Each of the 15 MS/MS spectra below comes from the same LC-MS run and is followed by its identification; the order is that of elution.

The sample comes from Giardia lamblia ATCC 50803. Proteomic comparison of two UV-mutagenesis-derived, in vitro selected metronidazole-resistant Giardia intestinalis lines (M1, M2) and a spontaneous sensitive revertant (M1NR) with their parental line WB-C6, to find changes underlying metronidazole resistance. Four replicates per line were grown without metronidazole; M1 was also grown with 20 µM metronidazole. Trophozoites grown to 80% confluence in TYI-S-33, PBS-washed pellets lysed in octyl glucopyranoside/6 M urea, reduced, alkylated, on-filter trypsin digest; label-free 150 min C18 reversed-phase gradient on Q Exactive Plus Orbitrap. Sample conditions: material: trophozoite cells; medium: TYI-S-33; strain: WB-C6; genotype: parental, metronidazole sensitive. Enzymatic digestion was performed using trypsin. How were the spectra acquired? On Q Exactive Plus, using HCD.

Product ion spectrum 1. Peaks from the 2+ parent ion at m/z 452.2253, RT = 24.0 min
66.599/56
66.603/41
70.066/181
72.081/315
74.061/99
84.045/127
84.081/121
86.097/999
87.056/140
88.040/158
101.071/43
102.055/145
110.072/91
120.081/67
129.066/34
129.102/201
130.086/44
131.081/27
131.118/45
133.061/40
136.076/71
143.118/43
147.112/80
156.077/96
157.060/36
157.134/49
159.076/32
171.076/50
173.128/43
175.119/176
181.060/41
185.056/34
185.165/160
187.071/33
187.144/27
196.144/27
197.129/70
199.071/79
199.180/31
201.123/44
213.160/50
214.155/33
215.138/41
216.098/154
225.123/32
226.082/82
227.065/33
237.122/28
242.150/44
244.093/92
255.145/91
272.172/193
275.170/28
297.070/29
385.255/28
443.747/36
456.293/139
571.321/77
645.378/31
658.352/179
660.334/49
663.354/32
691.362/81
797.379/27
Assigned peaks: 70.066 -> Imm-P | 84.045 -> Imm-E-H2O | 86.097 -> Imm-L/I | 87.056 -> a1 | 88.040 -> Imm-D | 102.055 -> Imm-E | 159.076 -> int(DA-CO) | 175.119 -> y1 | 187.071 -> int(DA) | 216.098 -> a2 | 226.082 -> b2-H2O | 227.065 -> b2-NH3 | 244.093 -> b2 | 255.145 -> y2-NH3 | 272.172 -> y2 | 385.255 -> y3 | 456.293 -> y4 | 571.321 -> y5 | 658.352 -> y6
Sequence: NESDAIPR at M+2
Posterior probability: 0.99
Molecular formula: C36H60N12O15
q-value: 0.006
Observed mass: 902.436 Da (M+2 peak)
Residues whose order the peaks leave open: N1-E2

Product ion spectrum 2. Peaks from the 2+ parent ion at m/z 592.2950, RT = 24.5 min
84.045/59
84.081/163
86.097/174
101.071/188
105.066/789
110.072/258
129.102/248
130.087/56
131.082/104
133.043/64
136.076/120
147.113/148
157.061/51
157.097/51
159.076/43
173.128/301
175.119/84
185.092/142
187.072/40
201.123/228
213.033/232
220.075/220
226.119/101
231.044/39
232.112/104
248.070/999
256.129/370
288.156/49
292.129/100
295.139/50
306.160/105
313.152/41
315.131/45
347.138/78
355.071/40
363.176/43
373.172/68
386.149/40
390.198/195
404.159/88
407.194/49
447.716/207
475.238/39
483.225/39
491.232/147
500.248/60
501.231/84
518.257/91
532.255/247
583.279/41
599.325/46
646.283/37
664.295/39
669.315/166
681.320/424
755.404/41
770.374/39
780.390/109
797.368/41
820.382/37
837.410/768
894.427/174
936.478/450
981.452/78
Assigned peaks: 84.045 -> Imm-E-H2O | 86.097 -> Imm-L/I | 101.071 -> Imm-Q | 110.072 -> Imm-H | 173.128 -> a2 | 175.119 -> y1 | 201.123 -> b2 | 288.156 -> b3 | 295.139 -> int(SPQ-H2O) | 306.160 -> y2 | 313.152 -> int(SPQ) | 363.176 -> int(PQH) | 447.716 -> y7++ | 491.232 -> y8++ | 532.255 -> y4 | 669.315 -> y5 | 797.368 -> y6 | 894.427 -> y7 | 981.452 -> y8
Sequence: SLSPQHPEMR at M+2
Posterior probability: 0.99
Molecular formula: C49H80N16O16S
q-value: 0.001
Observed mass: 1182.575 Da (M+2 peak)
Residues whose order the peaks leave open: S1-L2, P7-E8

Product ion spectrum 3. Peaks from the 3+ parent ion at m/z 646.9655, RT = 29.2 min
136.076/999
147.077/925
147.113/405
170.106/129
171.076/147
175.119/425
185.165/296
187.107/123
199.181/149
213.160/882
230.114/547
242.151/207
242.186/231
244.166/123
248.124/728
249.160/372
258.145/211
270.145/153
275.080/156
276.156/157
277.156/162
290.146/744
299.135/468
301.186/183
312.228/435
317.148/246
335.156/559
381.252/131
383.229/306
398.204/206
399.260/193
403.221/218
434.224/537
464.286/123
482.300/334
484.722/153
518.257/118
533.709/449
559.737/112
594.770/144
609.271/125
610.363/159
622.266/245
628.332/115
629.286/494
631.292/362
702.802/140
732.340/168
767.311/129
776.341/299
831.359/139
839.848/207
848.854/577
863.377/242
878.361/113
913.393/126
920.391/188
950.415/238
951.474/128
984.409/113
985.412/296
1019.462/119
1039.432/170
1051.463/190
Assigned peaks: 136.076 -> Imm-Y | 147.113 -> y1 | 242.186 -> b2 | 258.145 -> y2-H2O | 276.156 -> y2 | 594.770 -> y10++ | 631.292 -> y5 | 702.802 -> y12++ | 732.340 -> y6 | 839.848 -> y14-H2O++ | 848.854 -> y14++ | 863.377 -> y7 | 950.415 -> y8 | 1051.463 -> y9
Sequence: LKYESEHTSMTPEEEK at M+1
Posterior probability: 0.99
Molecular formula: C82H128N20O32S
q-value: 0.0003
Observed mass: 1937.875 Da (M+1 peak)
Residues whose order the peaks leave open: L1-K2, Y3-E4, S5-E6, P12-E14

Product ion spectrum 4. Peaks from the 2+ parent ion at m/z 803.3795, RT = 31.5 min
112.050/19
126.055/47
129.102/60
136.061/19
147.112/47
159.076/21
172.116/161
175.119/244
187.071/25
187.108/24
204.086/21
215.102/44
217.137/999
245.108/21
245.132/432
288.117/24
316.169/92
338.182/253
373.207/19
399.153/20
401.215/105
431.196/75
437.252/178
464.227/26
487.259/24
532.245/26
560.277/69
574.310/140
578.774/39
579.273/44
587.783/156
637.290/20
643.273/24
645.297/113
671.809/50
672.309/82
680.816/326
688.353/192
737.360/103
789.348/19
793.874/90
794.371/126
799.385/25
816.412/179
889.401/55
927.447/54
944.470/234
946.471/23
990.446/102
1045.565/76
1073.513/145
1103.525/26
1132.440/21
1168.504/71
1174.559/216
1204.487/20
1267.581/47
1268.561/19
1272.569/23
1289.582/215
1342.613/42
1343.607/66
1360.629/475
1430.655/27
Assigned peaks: 159.076 -> int(AD-CO) | 175.119 -> y1 | 187.071 -> int(AD) | 217.137 -> a2 | 245.132 -> b2 | 288.117 -> int(ADT) | 316.169 -> b3 | 338.182 -> y2 | 431.196 -> b4 | 437.252 -> y3 | 464.227 -> y7-NH3++ | 532.245 -> b5 | 574.310 -> y4 | 578.774 -> y9-H2O++ | 579.273 -> y9-NH3++ | 587.783 -> y9++ | 643.273 -> b6-H2O | 645.297 -> y10++ | 671.809 -> y11-H2O++ | 672.309 -> y11-NH3++ | 680.816 -> y11++ | 688.353 -> y5 | 737.360 -> y12++ | 789.348 -> b7 | 793.874 -> parent-H2O++ | 794.371 -> parent-NH3++ | 799.385 -> y6-NH3 | 816.412 -> y6 | 927.447 -> y7-NH3 | 944.470 -> y7 | 1073.513 -> y8 | 1168.504 -> b10 | 1174.559 -> y9 | 1267.581 -> b11 | 1272.569 -> y10-NH3 | 1289.582 -> y10 | 1342.613 -> y11-H2O | 1343.607 -> y11-NH3 | 1360.629 -> y11
Sequence: MIADTEQQNHVYR at M+1
Posterior probability: 0.99
Molecular formula: C67H105N21O23S
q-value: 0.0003
Observed mass: 1604.744 Da (M+1 peak)
Residues whose order the peaks leave open: none

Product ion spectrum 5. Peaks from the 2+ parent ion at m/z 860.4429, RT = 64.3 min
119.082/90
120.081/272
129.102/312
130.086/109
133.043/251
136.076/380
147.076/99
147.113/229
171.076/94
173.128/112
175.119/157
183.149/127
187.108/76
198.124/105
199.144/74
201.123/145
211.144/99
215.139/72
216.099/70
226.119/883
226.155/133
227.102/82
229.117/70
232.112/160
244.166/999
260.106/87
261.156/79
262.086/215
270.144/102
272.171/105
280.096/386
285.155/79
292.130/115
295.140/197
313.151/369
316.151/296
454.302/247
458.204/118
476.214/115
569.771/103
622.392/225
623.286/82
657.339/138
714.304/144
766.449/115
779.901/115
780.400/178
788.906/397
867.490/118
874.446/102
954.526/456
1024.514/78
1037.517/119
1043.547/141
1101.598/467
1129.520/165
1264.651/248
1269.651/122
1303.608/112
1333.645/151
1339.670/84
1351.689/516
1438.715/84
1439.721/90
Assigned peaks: 120.081 -> Imm-F | 129.102 -> y1-H2O | 130.086 -> y1-NH3 | 136.076 -> Imm-Y | 147.113 -> y1 | 183.149 -> int(PI-CO) | 198.124 -> int(PQ-CO) | 211.144 -> int(PI) | 216.099 -> int(QS) | 226.119 -> int(PQ) | 226.155 -> y2-H2O | 244.166 -> y2 | 295.140 -> int(PQS-H2O) | 313.151 -> int(PQS) | 454.302 -> y4 | 476.214 -> int(PQSY) | 622.392 -> y6 | 623.286 -> int(PQSYF) | 766.449 -> y8 | 779.901 -> y15-H2O++ | 780.400 -> y15-H2O++ 13C | 788.906 -> y15++ | 867.490 -> y9 | 954.526 -> y10 | 1101.598 -> y11 | 1264.651 -> y12 | 1351.689 -> y13
Sequence: AAPQSYFSTGSPAPIPK at M+1
Posterior probability: 0.99
Molecular formula: C79H119N19O24
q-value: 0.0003
Observed mass: 1718.871 Da (M+1 peak)
Residues whose order the peaks leave open: P3-Q4, G10-S11, P12-A13, P14-I15

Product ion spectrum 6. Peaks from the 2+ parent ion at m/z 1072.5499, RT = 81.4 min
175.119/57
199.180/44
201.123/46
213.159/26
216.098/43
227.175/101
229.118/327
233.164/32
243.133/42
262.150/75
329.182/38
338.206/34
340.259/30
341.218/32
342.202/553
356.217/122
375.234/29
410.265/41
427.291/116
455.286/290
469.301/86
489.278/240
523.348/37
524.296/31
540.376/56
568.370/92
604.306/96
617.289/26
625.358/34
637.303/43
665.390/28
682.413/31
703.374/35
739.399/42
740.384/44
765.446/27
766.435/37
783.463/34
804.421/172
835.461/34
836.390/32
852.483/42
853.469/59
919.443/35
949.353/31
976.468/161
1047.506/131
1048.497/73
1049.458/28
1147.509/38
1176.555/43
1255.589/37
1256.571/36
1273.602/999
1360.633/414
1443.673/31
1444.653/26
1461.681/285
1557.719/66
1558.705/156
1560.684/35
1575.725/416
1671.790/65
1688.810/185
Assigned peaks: 175.119 -> y1 | 199.180 -> int(LL-CO) | 201.123 -> a2 | 216.098 -> int(NT) | 227.175 -> int(LL) | 229.118 -> b2 | 243.133 -> int(EL) | 262.150 -> y2 | 329.182 -> int(LNT) | 338.206 -> int(ELL-H2O) | 340.259 -> int(LLL) | 341.218 -> int(LLN) | 342.202 -> b3 | 356.217 -> int(ELL) | 375.234 -> y3 | 427.291 -> a4 | 455.286 -> b4 | 469.301 -> int(ELLL) | 489.278 -> y4 | 540.376 -> a5 | 568.370 -> b5 | 604.306 -> y5 | 637.303 -> y12++ | 665.390 -> b6-NH3 | 682.413 -> b6 | 703.374 -> y6 | 765.446 -> b7-H2O | 766.435 -> b7-NH3 | 783.463 -> b7 | 804.421 -> y7 | 836.390 -> y16-NH3++ | 852.483 -> b8-H2O | 853.469 -> b8-NH3 | 919.443 -> y8 | 976.468 -> y9 | 1047.506 -> y10 | 1176.555 -> y11 | 1255.589 -> y12-H2O | 1256.571 -> y12-NH3 | 1273.602 -> y12 | 1360.633 -> y13 | 1443.673 -> y14-H2O | 1444.653 -> y14-NH3 | 1461.681 -> y14 | 1557.719 -> y15-H2O | 1558.705 -> y15-NH3 | 1575.725 -> y15 | 1671.790 -> y16-NH3 | 1688.810 -> y16
Sequence: VELLLNTSPEAGDTVDNLSR at M+1
Posterior probability: 0.99
Molecular formula: C90H151N25O35
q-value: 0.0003
Observed mass: 2143.085 Da (M+1 peak)
Residues whose order the peaks leave open: V1-E2

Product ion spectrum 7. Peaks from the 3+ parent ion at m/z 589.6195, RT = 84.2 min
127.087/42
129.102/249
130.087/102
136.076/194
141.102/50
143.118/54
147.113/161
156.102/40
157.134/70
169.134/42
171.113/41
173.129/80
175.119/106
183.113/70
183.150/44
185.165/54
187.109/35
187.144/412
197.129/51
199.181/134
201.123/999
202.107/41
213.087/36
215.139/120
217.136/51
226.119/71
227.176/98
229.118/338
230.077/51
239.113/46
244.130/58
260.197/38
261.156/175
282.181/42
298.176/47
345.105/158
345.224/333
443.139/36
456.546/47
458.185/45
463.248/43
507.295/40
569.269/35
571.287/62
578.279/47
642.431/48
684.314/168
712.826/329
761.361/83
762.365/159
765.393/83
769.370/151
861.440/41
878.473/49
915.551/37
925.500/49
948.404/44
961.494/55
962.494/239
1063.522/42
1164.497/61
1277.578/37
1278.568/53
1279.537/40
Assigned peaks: 129.102 -> y1-H2O | 130.087 -> y1-NH3 | 147.113 -> y1 | 201.123 -> a2 | 229.118 -> b2 | 244.130 -> y2-NH3 | 261.156 -> y2 | 443.139 -> int(PDDD) | 463.248 -> y7++ | 507.295 -> y4 | 569.269 -> y9-H2O++ | 578.279 -> y9++ | 684.314 -> y11++ | 712.826 -> y12++ | 769.370 -> y13++
Sequence: DILGPDDDFRDFVNK at M+1
Posterior probability: 0.99
Molecular formula: C78H116N20O27
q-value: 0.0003
Observed mass: 1765.837 Da (M+1 peak)
Residues whose order the peaks leave open: D1-I2, P5-D6, F9-D11, F12-V13

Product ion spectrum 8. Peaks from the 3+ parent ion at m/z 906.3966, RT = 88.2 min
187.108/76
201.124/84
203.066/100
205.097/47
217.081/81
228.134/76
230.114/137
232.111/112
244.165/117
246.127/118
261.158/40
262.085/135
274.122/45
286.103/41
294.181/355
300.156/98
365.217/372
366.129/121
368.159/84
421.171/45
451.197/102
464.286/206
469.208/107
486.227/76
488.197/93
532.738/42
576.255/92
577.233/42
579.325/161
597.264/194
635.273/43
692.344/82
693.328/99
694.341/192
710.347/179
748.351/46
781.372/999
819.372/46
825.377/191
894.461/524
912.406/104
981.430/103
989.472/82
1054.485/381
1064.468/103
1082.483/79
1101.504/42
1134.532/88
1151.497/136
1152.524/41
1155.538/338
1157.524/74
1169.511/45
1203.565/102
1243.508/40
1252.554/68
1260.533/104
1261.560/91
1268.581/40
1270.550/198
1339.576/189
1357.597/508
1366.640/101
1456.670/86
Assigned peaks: 187.108 -> int(VS) | 201.124 -> int(IS) | 203.066 -> int(DS) | 205.097 -> b2 | 217.081 -> int(DT) | 230.114 -> int(TQ) | 246.127 -> int(C[+57.0215]I-CO) | 262.085 -> int(TC[+57.0215]) | 274.122 -> int(C[+57.0215]I) | 294.181 -> y2 | 365.217 -> y3 | 368.159 -> b3 | 451.197 -> b4-H2O | 464.286 -> y4 | 469.208 -> b4 | 579.325 -> y5 | 597.264 -> b5 | 692.344 -> b6-H2O | 693.328 -> b6-NH3 | 694.341 -> y6 | 710.347 -> b6 | 781.372 -> y7 | 825.377 -> b7 | 894.461 -> y8 | 912.406 -> b8 | 981.430 -> b9-H2O | 1054.485 -> y9 | 1082.483 -> b10-H2O | 1155.538 -> y10 | 1243.508 -> b11-NH3 | 1252.554 -> y11-H2O | 1260.533 -> b11 | 1270.550 -> y11 | 1339.576 -> y12-H2O | 1357.597 -> y12 | 1456.670 -> y13
Sequence: FGYTQLDSSTC[+57.0215]VSDTC[+57.0215]ISDDVAFK at M+1
Posterior probability: 0.99
Molecular formula: C115H174N28O44S2
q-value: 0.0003
Observed mass: 2716.168 Da (M+1 peak)
Residues whose order the peaks leave open: F1-G2, S9-C11, F23-K24

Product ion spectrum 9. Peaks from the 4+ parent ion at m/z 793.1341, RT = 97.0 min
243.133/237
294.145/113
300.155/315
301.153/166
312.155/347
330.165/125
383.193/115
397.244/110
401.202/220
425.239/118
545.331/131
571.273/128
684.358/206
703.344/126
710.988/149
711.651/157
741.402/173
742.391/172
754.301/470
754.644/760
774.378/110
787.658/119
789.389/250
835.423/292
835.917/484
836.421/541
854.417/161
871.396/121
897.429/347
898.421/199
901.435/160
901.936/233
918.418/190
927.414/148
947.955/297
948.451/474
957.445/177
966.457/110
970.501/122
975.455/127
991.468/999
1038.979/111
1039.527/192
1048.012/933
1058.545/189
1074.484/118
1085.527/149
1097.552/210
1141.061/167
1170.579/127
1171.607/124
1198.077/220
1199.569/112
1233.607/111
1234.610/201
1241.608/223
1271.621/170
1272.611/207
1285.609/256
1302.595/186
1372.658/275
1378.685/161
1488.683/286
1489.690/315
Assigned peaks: 300.155 -> b3 | 301.153 -> int(NSV) | 383.193 -> b4-H2O | 401.202 -> b4 | 545.331 -> y5 | 774.378 -> b8 | 789.389 -> y15++ | 871.396 -> b9-NH3 | 897.429 -> y17++ | 947.955 -> y18++ | 948.451 -> y18++ 13C | 957.445 -> b10-H2O | 975.455 -> b10 | 991.468 -> y19++ | 1039.527 -> y9 | 1048.012 -> y20++ | 1097.552 -> y21++ | 1141.061 -> y22++ | 1170.579 -> y10 | 1198.077 -> y23++ | 1233.607 -> y24++ | 1241.608 -> y11 | 1378.685 -> y12 | 1489.690 -> y14-NH3
Sequence: DALTNSTANSVLSTSEAGAHAMDELHGDLLK at M+1
Posterior probability: 0.98
Molecular formula: C131H214N38O51S
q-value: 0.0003
Observed mass: 3168.507 Da (M+1 peak)
Residues whose order the peaks leave open: D1-L3, N5-T7, S15-E16, A17-A19, D23-H26, G27-K31

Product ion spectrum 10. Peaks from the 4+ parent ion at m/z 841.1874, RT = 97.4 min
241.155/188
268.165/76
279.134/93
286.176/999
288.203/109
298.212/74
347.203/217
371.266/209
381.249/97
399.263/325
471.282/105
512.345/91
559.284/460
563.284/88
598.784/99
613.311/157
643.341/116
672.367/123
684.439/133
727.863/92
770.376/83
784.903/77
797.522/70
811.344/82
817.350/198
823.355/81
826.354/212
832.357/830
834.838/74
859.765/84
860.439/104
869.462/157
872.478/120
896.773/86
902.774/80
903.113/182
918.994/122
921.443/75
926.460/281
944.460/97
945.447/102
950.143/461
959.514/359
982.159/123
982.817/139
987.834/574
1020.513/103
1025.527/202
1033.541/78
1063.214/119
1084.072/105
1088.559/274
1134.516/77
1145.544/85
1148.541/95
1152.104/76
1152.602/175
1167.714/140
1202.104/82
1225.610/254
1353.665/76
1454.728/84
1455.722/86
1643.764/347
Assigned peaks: 268.165 -> b3-H2O | 286.176 -> b3 | 298.212 -> int(ALI) | 347.203 -> y3 | 371.266 -> a4 | 381.249 -> b4-H2O | 399.263 -> b4 | 512.345 -> b5 | 559.284 -> y5 | 613.311 -> y11++ | 672.367 -> y6 | 727.863 -> y13++ | 859.765 -> y23+++ | 869.462 -> y16++ | 872.478 -> y8 | 902.774 -> y24+++ | 903.113 -> y24+++ 13C | 918.994 -> y17++ | 926.460 -> y25+++ | 950.143 -> y26+++ | 959.514 -> y9 | 987.834 -> y27+++ | 1025.527 -> y28+++ | 1063.214 -> y29+++ | 1088.559 -> y10 | 1152.104 -> y21++ | 1152.602 -> y21++ 13C | 1225.610 -> y11 | 1353.665 -> y12 | 1454.728 -> y13 | 1455.722 -> y13 13C
Sequence: TALILAAENC[+57.0215]HTEVVGLLTQHESSLLPDATR at M+2
Posterior probability: 0.95
Molecular formula: C144H239N41O49S
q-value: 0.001
Observed mass: 3360.720 Da (M+2 peak)
Residues whose order the peaks leave open: T1-A2, N9-C10, H11-V14, G16-L18, S24-L25, P27-D28, A29-R31

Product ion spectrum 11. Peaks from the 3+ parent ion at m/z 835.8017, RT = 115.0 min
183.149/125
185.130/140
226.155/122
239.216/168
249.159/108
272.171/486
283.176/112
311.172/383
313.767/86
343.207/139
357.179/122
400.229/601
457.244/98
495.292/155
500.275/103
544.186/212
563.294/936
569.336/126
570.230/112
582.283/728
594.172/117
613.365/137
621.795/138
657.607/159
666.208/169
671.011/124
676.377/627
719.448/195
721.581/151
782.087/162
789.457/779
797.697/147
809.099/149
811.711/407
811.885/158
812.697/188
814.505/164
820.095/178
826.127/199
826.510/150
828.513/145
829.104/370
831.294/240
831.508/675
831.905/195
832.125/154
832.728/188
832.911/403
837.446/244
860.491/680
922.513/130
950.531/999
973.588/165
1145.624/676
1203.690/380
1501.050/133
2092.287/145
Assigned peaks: 185.130 -> int(LA) | 272.171 -> y2 | 311.172 -> int(PGVG) | 343.207 -> y3 | 357.179 -> int(GDLA) | 400.229 -> y4 | 495.292 -> b5 | 563.294 -> y5 | 676.377 -> y6 | 789.457 -> y7 | 837.446 -> b8 | 860.491 -> y8 | 950.531 -> b9 | 973.588 -> y9 | 1145.624 -> y11
Sequence: LGPQVNEVLPGVGVGDLALLYGAPR at M+1
Posterior probability: 0.99
Molecular formula: C114H186N30O33
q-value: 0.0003
Observed mass: 2504.383 Da (M+1 peak)
Residues whose order the peaks leave open: L1-V5, N6-V8, P10-V14, G15-D16, P24-R25

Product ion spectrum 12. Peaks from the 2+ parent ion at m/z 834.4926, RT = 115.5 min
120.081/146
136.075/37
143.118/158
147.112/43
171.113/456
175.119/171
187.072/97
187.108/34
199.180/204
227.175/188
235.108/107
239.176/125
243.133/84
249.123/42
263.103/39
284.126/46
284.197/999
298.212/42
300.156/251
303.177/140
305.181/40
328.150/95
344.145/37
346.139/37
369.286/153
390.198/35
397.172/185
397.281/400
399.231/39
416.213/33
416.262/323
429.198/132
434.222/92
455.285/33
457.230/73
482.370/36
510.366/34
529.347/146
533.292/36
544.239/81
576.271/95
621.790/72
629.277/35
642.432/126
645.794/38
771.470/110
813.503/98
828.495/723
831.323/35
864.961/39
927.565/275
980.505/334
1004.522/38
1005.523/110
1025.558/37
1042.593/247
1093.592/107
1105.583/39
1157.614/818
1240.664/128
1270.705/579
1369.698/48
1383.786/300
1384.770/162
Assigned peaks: 143.118 -> a2 | 171.113 -> b2 | 175.119 -> y1 | 187.072 -> int(GE) | 199.180 -> int(IL-CO) | 227.175 -> int(IL) | 243.133 -> int(EL) | 284.197 -> b3 | 300.156 -> int(GEL) | 303.177 -> y2 | 344.145 -> int(LDD) | 369.286 -> a4 | 397.281 -> b4 | 399.231 -> y3-NH3 | 416.262 -> y3 | 455.285 -> y8-H2O++ | 457.230 -> int(LLDD) | 482.370 -> a5 | 510.366 -> b5 | 529.347 -> y4 | 642.432 -> y5 | 771.470 -> y6 | 828.495 -> y7 | 927.565 -> y8 | 1025.558 -> b10 | 1042.593 -> y9 | 1157.614 -> y10 | 1270.705 -> y11 | 1383.786 -> y12
Sequence: AVILLDDVGELILQR at M+1
Posterior probability: 0.99
Molecular formula: C75H131N19O23
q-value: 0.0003
Observed mass: 1666.971 Da (M+1 peak)
Residues whose order the peaks leave open: A1-V2

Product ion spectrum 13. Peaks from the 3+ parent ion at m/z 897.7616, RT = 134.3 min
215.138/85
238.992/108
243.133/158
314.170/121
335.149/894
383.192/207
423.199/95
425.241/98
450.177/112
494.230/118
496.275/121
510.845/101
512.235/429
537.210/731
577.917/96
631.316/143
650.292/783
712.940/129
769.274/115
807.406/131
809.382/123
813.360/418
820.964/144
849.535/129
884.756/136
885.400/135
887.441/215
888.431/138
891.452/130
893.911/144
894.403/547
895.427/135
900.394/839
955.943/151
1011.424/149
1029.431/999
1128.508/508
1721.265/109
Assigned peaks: 215.138 -> a2 | 243.133 -> b2 | 314.170 -> b3 | 335.149 -> y2 | 383.192 -> int(PGLD) | 450.177 -> y3 | 512.235 -> int(PGLDE) | 537.210 -> y4 | 650.292 -> y5 | 813.360 -> y6 | 885.400 -> y15-NH3++ | 887.441 -> b8-NH3 | 893.911 -> y15++ | 900.394 -> y7 | 1011.424 -> y8-H2O | 1029.431 -> y8 | 1128.508 -> y9
Sequence: ELALYNSIPGLDEFVESYISDC[+57.0215]R at M+1
Posterior probability: 0.98
Molecular formula: C119H180N28O41S
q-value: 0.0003
Observed mass: 2690.263 Da (M+1 peak)
Residues whose order the peaks leave open: E1-L2, L4-I8, P9-F14, C22-R23

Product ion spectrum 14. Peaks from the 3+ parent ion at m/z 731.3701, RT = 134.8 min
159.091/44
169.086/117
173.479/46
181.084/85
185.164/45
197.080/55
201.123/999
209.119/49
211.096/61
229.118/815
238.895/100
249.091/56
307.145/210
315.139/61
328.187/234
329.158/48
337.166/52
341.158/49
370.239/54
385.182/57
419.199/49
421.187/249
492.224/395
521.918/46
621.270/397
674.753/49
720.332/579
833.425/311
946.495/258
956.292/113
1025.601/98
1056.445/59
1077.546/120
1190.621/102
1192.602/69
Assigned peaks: 201.123 -> a2 | 211.096 -> y3++ | 229.118 -> b2 | 307.145 -> y2 | 328.187 -> b3 | 421.187 -> y3 | 492.224 -> y4 | 621.270 -> y5 | 720.332 -> y6 | 833.425 -> y7 | 946.495 -> y8 | 1077.546 -> y9 | 1190.621 -> y10
Sequence: DIVADDGTTLLMLLVEANC[+57.0215]K at M+1
Posterior probability: 0.99
Molecular formula: C93H159N23O33S2
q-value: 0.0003
Observed mass: 2191.088 Da (M+1 peak)
Residues whose order the peaks leave open: D1-I2, A4-L10, C19-K20

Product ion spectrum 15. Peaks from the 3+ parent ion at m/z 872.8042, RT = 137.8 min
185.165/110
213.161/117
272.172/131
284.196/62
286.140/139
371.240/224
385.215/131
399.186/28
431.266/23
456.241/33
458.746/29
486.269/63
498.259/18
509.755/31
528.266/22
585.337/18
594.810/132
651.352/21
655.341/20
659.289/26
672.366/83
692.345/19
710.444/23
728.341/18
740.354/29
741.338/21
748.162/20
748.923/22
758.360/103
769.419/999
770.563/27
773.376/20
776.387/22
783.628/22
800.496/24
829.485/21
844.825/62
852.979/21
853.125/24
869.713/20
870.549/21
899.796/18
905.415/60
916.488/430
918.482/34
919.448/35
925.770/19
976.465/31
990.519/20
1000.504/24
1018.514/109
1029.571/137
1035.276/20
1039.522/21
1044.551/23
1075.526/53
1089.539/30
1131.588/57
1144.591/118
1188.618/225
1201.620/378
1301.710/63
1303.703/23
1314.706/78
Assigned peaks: 185.165 -> a2 | 213.161 -> b2 | 272.172 -> y2 | 284.196 -> b3 | 286.140 -> int(IGD) | 371.240 -> y3 | 385.215 -> y7++ | 399.186 -> int(PSVD) | 431.266 -> int(IFLG) | 458.746 -> y8++ | 486.269 -> y4 | 498.259 -> int(PSVDV) | 528.266 -> b5 | 585.337 -> y5 | 655.341 -> y6-NH3 | 672.366 -> y6 | 740.354 -> b7-H2O | 758.360 -> b7 | 769.419 -> y7 | 916.488 -> y8 | 990.519 -> a9 | 1000.504 -> b9-H2O | 1018.514 -> b9 | 1029.571 -> y9 | 1131.588 -> b10 | 1144.591 -> y10 | 1188.618 -> b11 | 1201.620 -> y11 | 1301.710 -> b12 | 1314.706 -> y12
Sequence: IVAEDTEIFLGLIGDLFPSVDVPR at M+1
Posterior probability: 0.99
Molecular formula: C121H191N27O37
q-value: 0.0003
Observed mass: 2615.391 Da (M+1 peak)
Residues whose order the peaks leave open: I1-V2, E4-D5, T6-E7, I8-F9, P23-R24